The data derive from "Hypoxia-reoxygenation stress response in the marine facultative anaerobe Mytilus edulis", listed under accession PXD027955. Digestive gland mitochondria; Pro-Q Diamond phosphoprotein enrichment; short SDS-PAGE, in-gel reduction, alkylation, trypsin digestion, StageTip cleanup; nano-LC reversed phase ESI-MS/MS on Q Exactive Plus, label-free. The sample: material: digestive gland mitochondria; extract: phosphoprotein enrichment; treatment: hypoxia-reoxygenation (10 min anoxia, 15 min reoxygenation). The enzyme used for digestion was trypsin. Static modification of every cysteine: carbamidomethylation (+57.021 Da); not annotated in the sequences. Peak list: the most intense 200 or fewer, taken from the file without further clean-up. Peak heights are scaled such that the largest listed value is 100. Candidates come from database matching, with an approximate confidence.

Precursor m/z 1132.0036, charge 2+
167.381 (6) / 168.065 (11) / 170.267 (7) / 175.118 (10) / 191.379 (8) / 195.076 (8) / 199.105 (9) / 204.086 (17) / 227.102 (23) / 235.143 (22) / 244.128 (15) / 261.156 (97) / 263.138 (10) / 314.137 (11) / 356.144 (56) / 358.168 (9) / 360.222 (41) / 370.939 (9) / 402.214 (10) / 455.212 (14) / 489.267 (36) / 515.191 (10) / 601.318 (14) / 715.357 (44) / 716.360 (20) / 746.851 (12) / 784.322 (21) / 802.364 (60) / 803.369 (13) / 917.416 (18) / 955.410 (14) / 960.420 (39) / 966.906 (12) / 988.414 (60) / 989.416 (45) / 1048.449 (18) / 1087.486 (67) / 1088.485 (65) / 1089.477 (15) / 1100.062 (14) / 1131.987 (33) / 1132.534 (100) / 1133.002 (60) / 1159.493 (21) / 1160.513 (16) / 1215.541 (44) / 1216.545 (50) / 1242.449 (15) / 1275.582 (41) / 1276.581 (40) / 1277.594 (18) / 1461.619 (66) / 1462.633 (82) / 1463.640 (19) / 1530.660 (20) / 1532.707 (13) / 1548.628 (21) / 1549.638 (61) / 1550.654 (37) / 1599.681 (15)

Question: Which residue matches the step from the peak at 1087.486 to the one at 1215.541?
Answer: The distance between the peaks is 128.055, which fits the residue mass of glutamine (Q), 128.059.

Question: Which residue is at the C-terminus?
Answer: Lysine, i.e. K.

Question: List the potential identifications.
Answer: YVEDASHWVQMDSPEEVNK
How sure: very high

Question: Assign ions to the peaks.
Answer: y2 +NK = 261.156, y3 +V = 360.222, y4 +E = 489.267, y6 +PE = 715.357, y8 +DS = 917.416, y9 +M = 1048.449, y11 +VQ = 1275.582, b2 +YV = 263.138, b8 = 988.414, b9 +V = 1087.486, b10 +Q = 1215.541, b12 +MD = 1461.619, b13 +S = 1548.628, y2-NH3 = 244.128, y10-NH3 = 1159.493, b7-H2O = 784.322, a2 = 235.143, a8 = 960.420, int. PE-CO = 199.105, int. PE = 227.102, int. PEE = 356.144, int. PEEV = 455.212, y6 iso1 = 716.360, b8 iso1 = 989.416, b9 iso1 = 1088.485, b10 iso1 = 1216.545, y11 iso1 = 1276.581, y11 iso2 = 1277.594, b12 iso1 = 1462.633, b12 iso2 = 1463.640

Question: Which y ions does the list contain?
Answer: y2, y3, y4, y6, y8, y9 and y11.

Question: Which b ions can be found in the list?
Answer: b2, b8, b9, b10, b12 and b13.